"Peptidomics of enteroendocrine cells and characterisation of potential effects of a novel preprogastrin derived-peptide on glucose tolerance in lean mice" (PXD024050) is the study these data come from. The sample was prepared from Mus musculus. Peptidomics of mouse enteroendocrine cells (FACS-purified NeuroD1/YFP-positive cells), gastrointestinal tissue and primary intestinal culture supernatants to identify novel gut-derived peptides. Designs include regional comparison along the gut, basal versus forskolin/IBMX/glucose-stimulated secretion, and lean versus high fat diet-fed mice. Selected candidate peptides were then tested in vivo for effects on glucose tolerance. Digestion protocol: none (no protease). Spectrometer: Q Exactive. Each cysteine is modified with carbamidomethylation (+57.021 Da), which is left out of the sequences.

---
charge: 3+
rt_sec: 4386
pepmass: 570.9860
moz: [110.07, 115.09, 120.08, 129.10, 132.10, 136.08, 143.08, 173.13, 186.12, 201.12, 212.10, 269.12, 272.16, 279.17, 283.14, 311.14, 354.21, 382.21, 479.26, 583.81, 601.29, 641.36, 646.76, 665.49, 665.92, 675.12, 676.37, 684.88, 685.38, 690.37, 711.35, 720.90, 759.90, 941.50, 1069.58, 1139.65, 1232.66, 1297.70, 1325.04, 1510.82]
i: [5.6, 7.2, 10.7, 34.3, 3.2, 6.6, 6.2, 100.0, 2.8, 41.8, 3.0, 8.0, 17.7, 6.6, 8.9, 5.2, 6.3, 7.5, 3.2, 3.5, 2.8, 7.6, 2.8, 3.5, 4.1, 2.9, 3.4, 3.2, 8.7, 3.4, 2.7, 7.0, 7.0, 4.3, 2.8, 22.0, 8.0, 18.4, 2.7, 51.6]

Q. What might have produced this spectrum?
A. SLAAATGKQELAKYFL (almost certain, 99%)

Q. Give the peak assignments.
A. {"internal AA-CO": 115.09, "F immonium": 120.08, "y(1)": 132.10, "Y immonium": 136.08, "internal AA": 143.08, "a(2)": 173.13, "internal GK": 186.12, "b(2)": 201.12, "b(3)": 272.16, "y(2)": 279.17, "internal YF-CO": 283.14, "internal YF": 311.14, "b(10)^2": 479.26, "y(5)": 641.36, "y(12)-NH3^2": 676.37, "y(12)^2": 684.88, "y(9)": 1139.65, "y(11)": 1297.70, "y(14)": 1510.82}